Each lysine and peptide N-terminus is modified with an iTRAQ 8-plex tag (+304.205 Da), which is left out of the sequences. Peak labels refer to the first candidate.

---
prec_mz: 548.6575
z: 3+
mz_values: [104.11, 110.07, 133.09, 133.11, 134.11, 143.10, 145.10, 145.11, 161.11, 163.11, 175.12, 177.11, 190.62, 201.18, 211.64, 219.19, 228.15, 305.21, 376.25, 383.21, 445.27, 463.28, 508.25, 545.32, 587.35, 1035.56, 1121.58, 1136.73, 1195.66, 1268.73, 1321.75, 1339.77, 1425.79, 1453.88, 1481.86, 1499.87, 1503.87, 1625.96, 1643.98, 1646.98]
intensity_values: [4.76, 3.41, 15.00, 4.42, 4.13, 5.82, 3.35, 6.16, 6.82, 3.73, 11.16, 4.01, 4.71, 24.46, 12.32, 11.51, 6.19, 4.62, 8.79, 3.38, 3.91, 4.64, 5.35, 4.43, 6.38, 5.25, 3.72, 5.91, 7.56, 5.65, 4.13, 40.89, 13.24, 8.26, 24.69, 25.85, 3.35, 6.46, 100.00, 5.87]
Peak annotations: {"175.12": "y1 +R", "508.25": "y4 +FGE", "1268.73": "y8", "376.25": "b1 +A", "463.28": "b2 +S", "1136.73": "b5 +LQK", "445.27": "b2-18", "1643.98": "precursor", "305.21": "intact tag"}
Candidate sequences:
1. ASLQKFGER - 55%
2. ASIQKFGER - 10%
The I/L forms fit the peaks equally well.

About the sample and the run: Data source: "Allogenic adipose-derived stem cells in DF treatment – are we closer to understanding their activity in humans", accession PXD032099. Taxonomy: Homo sapiens. Conditions of this sample: material: wound scraping; clinical group: neuropathic diabetic foot ulcer. Peptides were produced with trypsin as the protease. MS instrument: Q Exactive. Note that fragments of known charge are reported as if singly charged.